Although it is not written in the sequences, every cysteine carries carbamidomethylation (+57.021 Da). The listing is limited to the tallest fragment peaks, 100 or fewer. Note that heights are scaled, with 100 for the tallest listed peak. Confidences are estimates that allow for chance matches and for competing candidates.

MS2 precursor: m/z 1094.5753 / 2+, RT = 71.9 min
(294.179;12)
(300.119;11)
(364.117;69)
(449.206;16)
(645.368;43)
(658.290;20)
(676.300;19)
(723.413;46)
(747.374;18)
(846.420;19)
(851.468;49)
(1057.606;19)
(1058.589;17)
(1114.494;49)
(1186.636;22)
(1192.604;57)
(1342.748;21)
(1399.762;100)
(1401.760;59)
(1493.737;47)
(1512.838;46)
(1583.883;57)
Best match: TDM[Oxidation]IQALGGVEGILEHTLFK (0.90)
Mods: oxidation on M3
Precursor mass error: +5.2 ppm
Bond coverage: 9 of 19
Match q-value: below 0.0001
Observed mass: 2187.136 Da
Order not fixed by the main ion series: T1-M3, I4-Q5, G9-V10, G12-E15, H16-L18, F19-K20
Fragment annotation: y2 294.179 | y5 645.368 | y9 1057.606 | y10 1186.636 | y12 1342.748 | y13 1399.762 | y14 1512.838 | y15 1583.883 | b3 364.117 | b6 676.300 | b3-CH4SO 300.119 | b6-H2O 658.290 | b11-NH3 1114.494

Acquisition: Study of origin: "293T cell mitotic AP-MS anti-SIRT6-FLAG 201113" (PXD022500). The sample under study is from Homo sapiens. Conditions of this sample: strain: HEK293T; material: cells; treatment: paclitaxel (mitotic arrest); time: mitosis; medium: DMEM with 10% fetal bovine serum; extract: anti-FLAG immunoprecipitation, in-gel digest. The proteins were cleaved with trypsin. Spectra were recorded on Q Exactive HF using HCD fragmentation.